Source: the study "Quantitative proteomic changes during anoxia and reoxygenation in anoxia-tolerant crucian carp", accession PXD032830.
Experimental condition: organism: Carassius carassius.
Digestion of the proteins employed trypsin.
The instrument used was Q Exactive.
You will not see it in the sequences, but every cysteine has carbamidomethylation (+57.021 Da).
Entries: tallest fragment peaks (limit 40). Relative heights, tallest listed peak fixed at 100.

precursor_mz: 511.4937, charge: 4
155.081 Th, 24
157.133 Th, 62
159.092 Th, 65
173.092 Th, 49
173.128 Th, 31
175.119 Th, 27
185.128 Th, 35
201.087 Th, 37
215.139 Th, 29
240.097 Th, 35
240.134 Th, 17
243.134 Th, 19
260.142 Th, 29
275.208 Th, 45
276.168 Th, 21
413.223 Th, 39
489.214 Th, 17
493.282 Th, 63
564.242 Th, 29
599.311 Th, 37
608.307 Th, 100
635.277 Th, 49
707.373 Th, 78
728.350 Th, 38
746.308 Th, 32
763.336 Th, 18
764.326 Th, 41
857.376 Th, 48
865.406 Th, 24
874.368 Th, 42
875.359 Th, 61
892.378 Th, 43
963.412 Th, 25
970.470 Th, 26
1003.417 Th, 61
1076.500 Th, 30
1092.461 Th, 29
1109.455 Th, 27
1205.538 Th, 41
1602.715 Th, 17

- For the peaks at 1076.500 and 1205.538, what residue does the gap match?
  The distance between the peaks is 129.038, which fits the residue mass of glutamate (E), 129.043.

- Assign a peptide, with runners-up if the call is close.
  - LAEQAERYDEMVDSMKK (prob. 99%)

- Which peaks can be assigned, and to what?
  608.307  y5
707.373  y6
493.282  y4
157.133  a2
275.208  y2
1205.538  b10
185.128  b2
1076.500  b9
564.242  int ERYD
865.406  y14++